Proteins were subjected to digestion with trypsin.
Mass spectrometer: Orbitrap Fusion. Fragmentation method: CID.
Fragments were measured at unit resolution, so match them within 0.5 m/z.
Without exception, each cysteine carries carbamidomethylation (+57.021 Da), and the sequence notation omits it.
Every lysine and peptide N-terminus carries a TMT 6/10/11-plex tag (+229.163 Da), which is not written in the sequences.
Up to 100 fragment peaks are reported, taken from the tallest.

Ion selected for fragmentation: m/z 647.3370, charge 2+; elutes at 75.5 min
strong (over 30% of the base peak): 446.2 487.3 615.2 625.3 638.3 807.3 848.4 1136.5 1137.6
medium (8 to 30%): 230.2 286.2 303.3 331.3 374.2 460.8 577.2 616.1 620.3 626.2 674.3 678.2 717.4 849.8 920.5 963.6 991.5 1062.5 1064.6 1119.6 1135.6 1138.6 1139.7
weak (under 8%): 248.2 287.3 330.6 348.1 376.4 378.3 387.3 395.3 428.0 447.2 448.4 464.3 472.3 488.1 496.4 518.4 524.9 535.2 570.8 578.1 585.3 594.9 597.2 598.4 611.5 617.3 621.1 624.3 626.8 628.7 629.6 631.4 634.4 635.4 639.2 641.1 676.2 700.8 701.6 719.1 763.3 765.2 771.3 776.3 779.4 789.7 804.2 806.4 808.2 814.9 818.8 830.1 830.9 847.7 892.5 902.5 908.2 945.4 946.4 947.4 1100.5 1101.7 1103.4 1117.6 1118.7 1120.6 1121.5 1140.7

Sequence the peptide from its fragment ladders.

The neutral mass is 1292.659 Da for the 2+ precursor at m/z 647.3370.

y ladder from the C-terminus, baseline water + proton = 19.018:
y 374.2: +355.2 = a gap (residues unknown)
y 487.3: +113.1 = L/I
y 717.4: +230.1 = possibly D + D, or E + T, or M + V
y 848.4: +131.0 = M
Beyond the last y ion, up to the whole peptide (MH+): 445.3 = possibly D + T, or E + S, after taking off the terminal +229.16

b series, N-terminal residue first, counted from a proton (1.007):
b1 331.3: +330.3 = T with the terminal +229.16
b2 446.2: +114.9 = D
b3 577.2: +131.0 = M
b4 678.2: +101.0 = T
b5 807.3: +129.1 = E
b6 920.5: +113.2 = L/I
b7 991.5: +71.0 = A
b8 1062.5: +71.0 = A
b9 1119.6: +57.1 = G
From the end of the b ladder to the whole peptide (MH+, less water): 156.1 = R

Result: TDMTELAAGR, 1292.660 Da (calculated). These steps cannot tell L from I.

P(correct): 99%
Peak assignments: {"286.2": "y3-NH3", "303.3": "a1 or y3", "331.3": "b1", "374.2": "y4", "446.2": "b2", "447.2": "b2 isotope", "487.3": "y5", "488.1": "y5 isotope", "577.2": "b3", "578.1": "b3 isotope", "638.3": "precursor-H2O++", "678.2": "b4", "717.4": "y7", "807.3": "b5", "808.2": "b5 isotope", "848.4": "y8", "892.5": "a6", "902.5": "b6-H2O", "920.5": "b6", "945.4": "y9-H2O", "991.5": "b7", "1062.5": "b8", "1119.6": "b9", "1120.6": "b9 isotope"}